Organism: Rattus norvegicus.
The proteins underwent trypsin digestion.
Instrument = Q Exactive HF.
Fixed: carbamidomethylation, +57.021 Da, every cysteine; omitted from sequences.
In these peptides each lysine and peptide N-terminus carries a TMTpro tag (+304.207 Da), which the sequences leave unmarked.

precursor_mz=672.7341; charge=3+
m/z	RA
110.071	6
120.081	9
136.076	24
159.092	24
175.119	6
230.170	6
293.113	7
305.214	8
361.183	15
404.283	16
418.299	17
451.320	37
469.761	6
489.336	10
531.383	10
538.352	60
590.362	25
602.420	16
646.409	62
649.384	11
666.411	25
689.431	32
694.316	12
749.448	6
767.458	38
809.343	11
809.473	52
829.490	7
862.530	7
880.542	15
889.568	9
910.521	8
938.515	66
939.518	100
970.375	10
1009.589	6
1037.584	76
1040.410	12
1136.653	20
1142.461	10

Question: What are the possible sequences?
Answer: ILDYEVVLTQSK (prob. 0.99)

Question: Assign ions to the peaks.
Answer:
immonium Y: 136.08
YE internal: 293.11
cleaved tag: 305.21
b1: 418.30
y1: 451.32
b2: 531.38
y2: 538.35
b3: 646.41
y3-NH3: 649.38
y3: 666.41
y4-H2O: 749.45
y4: 767.46
b4: 809.47
y5-H2O: 862.53
y5: 880.54
a5: 910.52
b5: 938.52
a6: 1009.59
b6: 1037.58
b7: 1136.65
Probably mixed in: VWVWTACDFADGER, 3+, precursor 672.66. Ions: y1 175.12, y3 361.18, b2 590.36, b3 689.43, y6 694.32, y7 809.34, y9 1040.41